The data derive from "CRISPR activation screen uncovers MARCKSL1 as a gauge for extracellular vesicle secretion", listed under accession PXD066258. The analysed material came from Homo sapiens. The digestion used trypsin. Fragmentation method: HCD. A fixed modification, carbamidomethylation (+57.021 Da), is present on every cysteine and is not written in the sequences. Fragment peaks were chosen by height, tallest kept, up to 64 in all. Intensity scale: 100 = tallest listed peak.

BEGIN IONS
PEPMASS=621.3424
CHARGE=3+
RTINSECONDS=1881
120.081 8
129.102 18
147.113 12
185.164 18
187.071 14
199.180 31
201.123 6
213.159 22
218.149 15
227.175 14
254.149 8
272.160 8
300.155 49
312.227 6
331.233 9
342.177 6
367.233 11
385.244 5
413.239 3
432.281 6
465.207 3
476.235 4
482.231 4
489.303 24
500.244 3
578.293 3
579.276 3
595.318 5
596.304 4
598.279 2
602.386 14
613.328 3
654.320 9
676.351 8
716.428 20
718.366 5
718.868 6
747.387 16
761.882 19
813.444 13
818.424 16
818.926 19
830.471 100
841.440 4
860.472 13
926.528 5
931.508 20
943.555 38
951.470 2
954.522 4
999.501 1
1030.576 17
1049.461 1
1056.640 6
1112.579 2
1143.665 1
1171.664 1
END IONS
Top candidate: LLISKLQDEFENRTR (good, 90%)
Elemental formula: C81H136N24O26 | Source protein: Eukaryotic translation initiation factor 4 gamma 2 (EIF4G2, P78344) | Taxon: Homo sapiens | Order taken from the database: L6-D8, E9-R15
Assigned peaks: 951.470 = y7, 476.235 = y7++, 654.320 = y10++, 718.366 = y11++, 761.882 = y12++, 818.424 = y13++, 227.175 = b2, 1049.461 = y8-NH3, 199.180 = a2, 931.508 = precursor++, 120.081 = immonium F, 718.868 = y11++ M+1, 818.926 = y13++ M+1